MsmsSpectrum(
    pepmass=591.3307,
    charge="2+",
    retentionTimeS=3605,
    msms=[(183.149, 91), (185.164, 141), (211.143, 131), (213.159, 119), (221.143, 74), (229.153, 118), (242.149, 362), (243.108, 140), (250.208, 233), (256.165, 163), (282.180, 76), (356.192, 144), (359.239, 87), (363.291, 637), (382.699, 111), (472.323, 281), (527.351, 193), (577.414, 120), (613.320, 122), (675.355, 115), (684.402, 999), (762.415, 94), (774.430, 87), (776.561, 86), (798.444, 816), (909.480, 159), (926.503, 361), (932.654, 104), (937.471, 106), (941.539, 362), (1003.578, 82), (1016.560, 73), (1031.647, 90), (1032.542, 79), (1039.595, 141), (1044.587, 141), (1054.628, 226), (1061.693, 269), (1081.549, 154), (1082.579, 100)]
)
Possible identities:
1. (+43.01)-VLQNPDLALR, probability 0.90
Modifications: carbamylation on the N-terminus
Elemental formula: C51H88N16O16
Error: -8.1 ppm
Share of listed intensity explained: 39%
From protein: Clathrin heavy chain 1 (CLTC, Q00610)
Organism: Homo sapiens
Ions assigned:
- 359.239: y3
- 472.323: y4
- 684.402: y6
- 798.444: y7
- 926.503: y8
- 1039.595: y9
- 256.165: b2
- 909.480: y8-NH3
- 356.192: internal-LQN

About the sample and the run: The sample was prepared from Homo sapiens. Recorded for this sample: strain: BT-474; material: cultured breast cancer cells; extract: full proteome, hydrophilic strong anion exchange fractionation; fraction: 5. Fragmentation by HCD.